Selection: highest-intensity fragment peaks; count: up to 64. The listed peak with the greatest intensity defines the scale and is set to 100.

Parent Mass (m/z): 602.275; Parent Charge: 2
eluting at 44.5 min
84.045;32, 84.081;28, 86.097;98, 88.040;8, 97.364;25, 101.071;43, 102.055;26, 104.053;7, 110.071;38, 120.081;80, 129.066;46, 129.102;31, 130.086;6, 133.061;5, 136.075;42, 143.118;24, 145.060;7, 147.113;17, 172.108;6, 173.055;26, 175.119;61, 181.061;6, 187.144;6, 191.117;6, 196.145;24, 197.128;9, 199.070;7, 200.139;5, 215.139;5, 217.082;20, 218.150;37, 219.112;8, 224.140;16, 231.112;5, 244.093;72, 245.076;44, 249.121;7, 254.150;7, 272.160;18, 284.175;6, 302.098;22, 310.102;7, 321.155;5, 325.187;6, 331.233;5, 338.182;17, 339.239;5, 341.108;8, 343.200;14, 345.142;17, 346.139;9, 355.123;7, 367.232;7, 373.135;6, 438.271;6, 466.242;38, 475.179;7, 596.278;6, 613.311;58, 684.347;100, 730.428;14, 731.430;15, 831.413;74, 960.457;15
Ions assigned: 175.12 = y1, 338.18 = y2, 466.24 = y3, 613.31 = y4, 684.35 = y5, 831.41 = y6, 960.46 = y7, 129.07 = b2, 244.09 = b3, 373.14 = b4, 321.16 = y2-17, 596.28 = y4-17, 355.12 = b4-18, 101.07 = a2, 345.14 = a4, 145.06 = GD-28 internal, 173.06 = GD internal, 191.12 = FA-28 internal, 217.08 = DE-28 internal, 219.11 = FA internal, 245.08 = DE internal, 302.10 = GDE internal, 84.05 = Imm-E-18, 88.04 = Imm-D, 102.06 = Imm-E, 120.08 = Imm-F, 136.08 = Imm-Y
Putative peptide: AGDEFAFQYR
Match confidence: 99%
Could also be: -
Molecular formula: C55H74N14O17
Monoisotopic mass: 1202.5356 Da
Intensity explained: 62%
Bond coverage: 8 of 9
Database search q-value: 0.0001
Protein's organism: Escherichia coli
Measured neutral mass: 1202.535 Da

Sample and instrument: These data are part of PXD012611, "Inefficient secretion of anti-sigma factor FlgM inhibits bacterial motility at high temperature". Organism(s): Escherichia coli. Experimental condition: run type: fraction series; material: cells; pool: peptides of all growth temperatures (37°C and 42°C); extract: high pH reversed-phase peptide fraction. The digesting enzyme was trypsin. Recorded on Q Exactive.